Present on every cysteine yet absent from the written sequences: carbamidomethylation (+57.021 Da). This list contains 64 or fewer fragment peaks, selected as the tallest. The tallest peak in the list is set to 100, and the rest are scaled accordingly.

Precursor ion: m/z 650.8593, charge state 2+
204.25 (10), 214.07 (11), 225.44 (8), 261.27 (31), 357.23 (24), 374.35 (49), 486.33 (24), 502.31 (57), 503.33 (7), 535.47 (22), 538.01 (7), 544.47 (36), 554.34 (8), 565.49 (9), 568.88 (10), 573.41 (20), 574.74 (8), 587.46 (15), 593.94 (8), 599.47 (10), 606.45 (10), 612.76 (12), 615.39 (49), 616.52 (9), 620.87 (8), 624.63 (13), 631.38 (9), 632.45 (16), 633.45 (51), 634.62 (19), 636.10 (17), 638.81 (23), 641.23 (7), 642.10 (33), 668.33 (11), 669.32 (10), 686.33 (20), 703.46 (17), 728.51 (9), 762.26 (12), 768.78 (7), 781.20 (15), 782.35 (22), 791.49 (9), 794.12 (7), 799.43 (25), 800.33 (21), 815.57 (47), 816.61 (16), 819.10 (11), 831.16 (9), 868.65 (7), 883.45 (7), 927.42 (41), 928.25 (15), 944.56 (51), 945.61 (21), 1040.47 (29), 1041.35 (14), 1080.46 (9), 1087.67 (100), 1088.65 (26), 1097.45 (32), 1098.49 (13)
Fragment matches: y2 at 204.25, b2 at 214.07, y3 at 261.27, b3 at 357.23, y4 at 374.35, b4 at 486.33, y5 at 502.31, y5 13C at 503.33, y10^2+ at 544.47, b5 at 573.41, y11^2+ at 593.94, y6 at 615.39, y6 13C at 616.52, parent-18^2+ at 642.10, b6-18 at 668.33, b6 at 686.33, y7 at 728.51, b7-17 at 782.35, b7 at 799.43, y8 at 815.57, y8 13C at 816.61, b8 at 927.42, b8 13C at 928.25, y9 at 944.56, y9 13C at 945.61, b9 at 1040.47, b9 13C at 1041.35, y10 at 1087.67, y10 13C at 1088.65, b10 at 1097.45, b10 13C at 1098.49
Peptide call: NVE[+14.0157]ESLLQLGGK (strong)
Modifications: methylation on E3
Elemental formula: C56H97N15O20
Explained intensity: 67%
Cleavages seen: 10 of 11
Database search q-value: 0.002
Residues whose order the peaks leave open: G11-K12

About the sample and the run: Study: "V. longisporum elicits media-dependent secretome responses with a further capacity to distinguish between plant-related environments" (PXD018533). Derived from Verticillium longisporum. Experimental condition: strain: Vl43; material: culture supernatant (exoproteome); medium: simulated xylem medium; time: 4 days in test medium after 4 days pre-culture. The proteins had been digested by trypsin. Run on LTQ Orbitrap Velos, fragmented with CID. Fragment masses are of low resolution, good to about 0.5 m/z.